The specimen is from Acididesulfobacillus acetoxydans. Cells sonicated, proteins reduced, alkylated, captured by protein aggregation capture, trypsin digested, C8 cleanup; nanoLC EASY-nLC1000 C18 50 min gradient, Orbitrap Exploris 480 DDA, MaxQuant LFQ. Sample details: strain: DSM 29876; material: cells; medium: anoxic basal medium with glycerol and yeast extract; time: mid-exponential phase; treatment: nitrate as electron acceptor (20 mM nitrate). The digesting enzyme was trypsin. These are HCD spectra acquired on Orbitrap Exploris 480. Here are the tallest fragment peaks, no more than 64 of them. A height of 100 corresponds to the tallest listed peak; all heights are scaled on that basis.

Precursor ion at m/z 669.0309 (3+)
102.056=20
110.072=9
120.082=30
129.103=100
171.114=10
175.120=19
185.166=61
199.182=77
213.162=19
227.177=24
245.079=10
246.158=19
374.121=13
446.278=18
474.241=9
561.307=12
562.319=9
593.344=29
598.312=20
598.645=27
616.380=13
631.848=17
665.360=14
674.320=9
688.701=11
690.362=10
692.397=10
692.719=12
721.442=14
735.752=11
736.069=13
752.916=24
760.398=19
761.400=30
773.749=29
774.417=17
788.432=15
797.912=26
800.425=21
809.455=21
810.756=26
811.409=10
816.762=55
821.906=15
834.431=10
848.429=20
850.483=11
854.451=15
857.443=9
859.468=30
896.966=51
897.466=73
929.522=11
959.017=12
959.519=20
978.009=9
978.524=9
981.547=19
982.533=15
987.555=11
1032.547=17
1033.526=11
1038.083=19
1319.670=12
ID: IVPTFQEAMKVAEVTWR
Conf.: near certain
Molecular formula: C92H145N23O25S
Share of listed intensity explained: 31%
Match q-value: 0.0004
Organism: Acididesulfobacillus acetoxydans
What each peak is: 102.056 is Imm-E | 120.082 is Imm-F | 175.120 is y1 | 185.166 is a2 | 213.162 is b2 | 474.241 is PTFQ internal | 598.312 is y15+++ | 598.645 is y15+++ 13C | 674.320 is PTFQEA internal | 690.362 is y5 | 761.400 is y6 | 797.912 is y13++ | 848.429 is y14++ | 896.966 is y15++ | 897.466 is y15++ 13C